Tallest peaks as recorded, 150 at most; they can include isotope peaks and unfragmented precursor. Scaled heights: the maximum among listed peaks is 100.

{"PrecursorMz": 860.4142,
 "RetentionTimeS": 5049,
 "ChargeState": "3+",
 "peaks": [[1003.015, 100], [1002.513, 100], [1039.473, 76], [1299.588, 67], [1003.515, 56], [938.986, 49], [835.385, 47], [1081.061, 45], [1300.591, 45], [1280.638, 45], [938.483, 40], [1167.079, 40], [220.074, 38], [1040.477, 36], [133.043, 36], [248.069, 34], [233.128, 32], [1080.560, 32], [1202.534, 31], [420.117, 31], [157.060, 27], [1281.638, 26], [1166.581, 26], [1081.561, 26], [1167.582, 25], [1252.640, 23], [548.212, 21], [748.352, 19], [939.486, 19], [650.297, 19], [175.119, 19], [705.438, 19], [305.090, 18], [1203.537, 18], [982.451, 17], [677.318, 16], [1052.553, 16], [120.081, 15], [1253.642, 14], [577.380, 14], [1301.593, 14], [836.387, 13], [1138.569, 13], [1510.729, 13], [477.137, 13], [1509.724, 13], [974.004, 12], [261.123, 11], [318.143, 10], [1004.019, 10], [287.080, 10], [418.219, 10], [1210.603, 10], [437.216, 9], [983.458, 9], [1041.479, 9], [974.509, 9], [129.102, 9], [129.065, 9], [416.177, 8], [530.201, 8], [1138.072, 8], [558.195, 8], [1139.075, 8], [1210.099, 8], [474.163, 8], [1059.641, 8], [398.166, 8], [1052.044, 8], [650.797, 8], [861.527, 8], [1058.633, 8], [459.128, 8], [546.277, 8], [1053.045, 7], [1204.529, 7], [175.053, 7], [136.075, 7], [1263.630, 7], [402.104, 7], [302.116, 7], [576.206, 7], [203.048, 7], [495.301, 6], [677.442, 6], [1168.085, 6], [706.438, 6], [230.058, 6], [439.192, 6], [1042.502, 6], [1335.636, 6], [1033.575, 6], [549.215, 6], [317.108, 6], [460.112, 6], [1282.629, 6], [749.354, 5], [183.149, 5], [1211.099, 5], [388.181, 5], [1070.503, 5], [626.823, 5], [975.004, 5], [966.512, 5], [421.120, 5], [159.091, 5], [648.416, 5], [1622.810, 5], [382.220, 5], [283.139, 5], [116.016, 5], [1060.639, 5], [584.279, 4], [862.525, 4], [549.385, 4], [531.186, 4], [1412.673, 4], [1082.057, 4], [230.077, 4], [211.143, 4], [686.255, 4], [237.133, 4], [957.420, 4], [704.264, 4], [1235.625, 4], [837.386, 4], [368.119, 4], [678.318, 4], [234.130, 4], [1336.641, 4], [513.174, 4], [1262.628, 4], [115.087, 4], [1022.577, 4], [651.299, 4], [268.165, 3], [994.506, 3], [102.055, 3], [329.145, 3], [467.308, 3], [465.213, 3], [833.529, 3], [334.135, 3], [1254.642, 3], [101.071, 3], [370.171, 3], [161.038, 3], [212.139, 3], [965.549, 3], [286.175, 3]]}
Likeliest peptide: C(+57.02)SGDGVGAPRLPLPYGFSAMQGWR, 99%
Mods: carbamidomethylation on C1
Elemental formula: C114H171N33O32S2
Calculated mass: 2578.2209 Da
Precursor error: -0.1 ppm
Backbone bonds with an ion: 21 of 23
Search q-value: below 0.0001
From protein: Protein phosphatase 1G (PPM1G, O15355)
Protein's organism: Homo sapiens
Precursor neutral mass: 2578.221 Da
Residues whose order the peaks leave open: P9-R10, G22-W23
Peaks accounted for:
  175.119 y1
  418.219 y3
  546.277 y4
  677.318 y5
  748.352 y6
  835.385 y7
  982.451 y8
  1039.473 y9
  1202.534 y10
  1299.588 y11
  650.297 y11++
  1412.673 y12
  1509.724 y13
  1622.810 y14
  938.483 y16++
  974.004 y17++
  1002.513 y18++
  1052.044 y19++
  1080.560 y20++
  1138.072 y21++
  1166.581 y22++
  1210.099 y23++
  248.069 b2
  305.090 b3
  420.117 b4
  477.137 b5
  576.206 b6
  704.264 b8
  957.420 b10
  1070.503 b11
  584.279 b12++
  1280.638 b13
  230.058 b2-H2O
  287.080 b3-H2O
  402.104 b4-H2O
  459.128 b5-H2O
  558.195 b6-H2O
  686.255 b8-H2O
  1262.628 b13-H2O
  133.043 a1
  220.074 a2
  548.212 a6
  1042.502 a11
  1252.640 a13
  129.065 internal-GA
  183.149 internal-LP-CO
  211.143 internal-LP
  230.077 internal-GDG
  233.128 internal-PY-CO
  261.123 internal-PY
  317.108 internal-SGDG
  318.143 internal-PYG
  329.145 internal-GDGV
  382.220 internal-GAPR
  465.213 internal-PYGF
  577.380 internal-PRLPL
  101.071 Q immonium
  120.081 F immonium
  136.075 Y immonium
  159.091 W immonium
  234.130 internal-PY-CO 13C
  421.120 b4 13C
  549.215 a6 13C
  650.797 y11++ 13C
  651.299 y11++ 13C2
  678.318 y5 13C
  749.354 y6 13C
  836.387 y7 13C
  837.386 y7 13C2
  938.986 y16++ 13C
  939.486 y16++ 13C2
  974.509 y17++ 13C
  975.004 y17++ 13C2
  983.458 y8 13C
  1003.015 y18++ 13C
  1003.515 y18++ 13C2
  1004.019 y18++ 13C3
  1040.477 y9 13C
  1041.479 y9 13C2
  1052.553 y19++ 13C
  1053.045 y19++ 13C2
  1081.061 y20++ 13C
  1081.561 y20++ 13C2
  1082.057 y20++ 13C3
  1138.569 y21++ 13C
  1139.075 y21++ 13C2
  1167.079 y22++ 13C
  1167.582 y22++ 13C2
  1168.085 y22++ 13C3
  1203.537 y10 13C
  1210.603 y23++ 13C
  1211.099 y23++ 13C2
  1253.642 a13 13C
  1254.642 a13 13C2
  1281.638 b13 13C
  1300.591 y11 13C
  1301.593 y11 13C2
  1510.729 y13 13C

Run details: The sample derives from Homo sapiens. Experimental condition: strain: HEK293T; material: cells, streptavidin pull-down of biotinylated proteins; treatment: biotin; dose: 500 µM biotin; time: 3 h biotin labelling; medium: DMEM with 10% fetal bovine serum. Digestion enzyme: trypsin. The spectra come from LTQ Orbitrap Velos, and fragmentation was by HCD.